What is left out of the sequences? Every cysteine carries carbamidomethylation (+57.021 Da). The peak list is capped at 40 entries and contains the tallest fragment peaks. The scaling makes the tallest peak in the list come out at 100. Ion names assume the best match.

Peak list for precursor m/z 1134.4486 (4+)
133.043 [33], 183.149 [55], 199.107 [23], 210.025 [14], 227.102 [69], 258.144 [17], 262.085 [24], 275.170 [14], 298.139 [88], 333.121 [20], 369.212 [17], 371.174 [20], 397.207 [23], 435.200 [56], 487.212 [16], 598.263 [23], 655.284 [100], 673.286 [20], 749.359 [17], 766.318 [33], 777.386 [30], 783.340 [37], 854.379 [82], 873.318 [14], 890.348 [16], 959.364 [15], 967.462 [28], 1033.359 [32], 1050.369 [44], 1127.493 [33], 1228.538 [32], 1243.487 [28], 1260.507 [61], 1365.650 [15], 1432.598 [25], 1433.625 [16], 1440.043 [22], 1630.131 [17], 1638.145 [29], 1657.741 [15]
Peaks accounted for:
- y_2 +QK, 275.170
- y_3 +C, 435.200
- y_4 +Y, 598.263
- y_5 +G, 655.284
- y_6 +Q, 783.340
- y_7 +A, 854.379
- y_8 +L, 967.462
- y_9 +C, 1127.493
- y_10 +T, 1228.538
- y_14, 1657.741
- y_23++, 1440.043
- y_27++, 1638.145
- b_5, 487.212
- b_6 +W, 673.286
- b_8 +GC, 890.348
- b_9 +C, 1050.369
- b_11 +PI, 1260.507
- y_2-NH3, 258.144
- y_6-NH3, 766.318
- b_3-NH3, 298.139
- b_8-NH3, 873.318
- b_11-NH3, 1243.487
- internal PE-CO, 199.107
- internal PE, 227.102
- internal TC, 262.085
- internal CPI, 371.174
- internal PEAV, 397.207
- C(cam) immonium, 133.043
Peptide: LNSGDWGCCPIPEAVCCSDNQHCCPQGFTCLAQGYCQK, probability 90%
PTMs: only the fixed ones
Calculated monoisotopic mass: 4533.7880 Da
Cleavages seen: 16 of 37
From protein: Progranulin (Grn, P28798)
Protein's organism: Mus musculus
Measured neutral mass: 4533.765 Da
Order taken from the database: L1-D5, G7-C8, P10-I11, P12-V15, C16-C24, P25-F28, Q37-K38

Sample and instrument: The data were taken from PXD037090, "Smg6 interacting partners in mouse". In terms of species, the sample is from Mus musculus. Recorded for this sample: material: testis lysate; treatment: immunoprecipitation with anti-SMG6. Digestion of the proteins employed trypsin. Which instrument and fragmentation? LTQ Orbitrap Elite and HCD.